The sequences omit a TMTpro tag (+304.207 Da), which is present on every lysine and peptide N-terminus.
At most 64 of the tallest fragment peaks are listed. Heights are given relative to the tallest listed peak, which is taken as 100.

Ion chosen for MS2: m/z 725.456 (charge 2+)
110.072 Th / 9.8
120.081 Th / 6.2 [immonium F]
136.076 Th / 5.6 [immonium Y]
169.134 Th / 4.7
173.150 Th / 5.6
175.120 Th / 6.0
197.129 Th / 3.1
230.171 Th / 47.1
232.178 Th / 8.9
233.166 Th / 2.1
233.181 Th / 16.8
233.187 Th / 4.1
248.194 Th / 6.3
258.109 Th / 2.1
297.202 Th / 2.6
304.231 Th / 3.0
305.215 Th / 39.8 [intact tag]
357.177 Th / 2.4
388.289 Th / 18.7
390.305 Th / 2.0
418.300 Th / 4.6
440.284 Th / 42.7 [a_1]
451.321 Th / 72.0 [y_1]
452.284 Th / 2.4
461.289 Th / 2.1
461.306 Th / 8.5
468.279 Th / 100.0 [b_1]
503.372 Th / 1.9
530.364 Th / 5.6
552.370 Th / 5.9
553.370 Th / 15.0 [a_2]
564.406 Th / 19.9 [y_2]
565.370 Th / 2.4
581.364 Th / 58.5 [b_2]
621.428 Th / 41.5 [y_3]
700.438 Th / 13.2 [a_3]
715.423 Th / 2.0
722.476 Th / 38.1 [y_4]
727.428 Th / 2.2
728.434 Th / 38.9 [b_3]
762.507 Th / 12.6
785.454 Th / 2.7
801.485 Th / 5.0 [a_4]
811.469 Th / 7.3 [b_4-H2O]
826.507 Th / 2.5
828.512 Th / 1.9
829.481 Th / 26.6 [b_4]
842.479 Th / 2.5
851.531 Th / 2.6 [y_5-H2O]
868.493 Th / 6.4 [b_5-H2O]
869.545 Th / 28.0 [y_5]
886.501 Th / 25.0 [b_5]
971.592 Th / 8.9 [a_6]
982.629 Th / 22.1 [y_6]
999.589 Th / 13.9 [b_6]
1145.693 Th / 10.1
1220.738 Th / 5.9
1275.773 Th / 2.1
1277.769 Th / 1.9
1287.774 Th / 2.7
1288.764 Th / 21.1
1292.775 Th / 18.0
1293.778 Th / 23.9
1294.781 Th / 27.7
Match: YLFTGLK
Match confidence: 99%
Formula: C58[13C]14H114N10[15N]4O16 | Protein's organism: Mus musculus | Neutral mass: 1448.897 Da | Order taken from the database: none

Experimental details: The sample derives from Mus musculus. The study examines how protein solubility changes in mouse liver with age, profiling soluble and insoluble (insolubilome) protein fractions. Liver tissue fractions from mice of different ages were TMT 18-plex labelled, pooled and fractionated, so each run holds all conditions. Liver fractions run on short gels, in-gel trypsin digestion, TMT 18-plex labelling, pooled, basic pH reverse-phase offline fractionation, nano C18 acidic LC-MS/MS (90 min) in data-dependent HCD mode. Sample conditions: run type: fraction series; material: liver; fraction: 22. Protein digestion was performed with trypsin. The measurements used Orbitrap Exploris 480 as the mass spectrometer and HCD for fragmentation.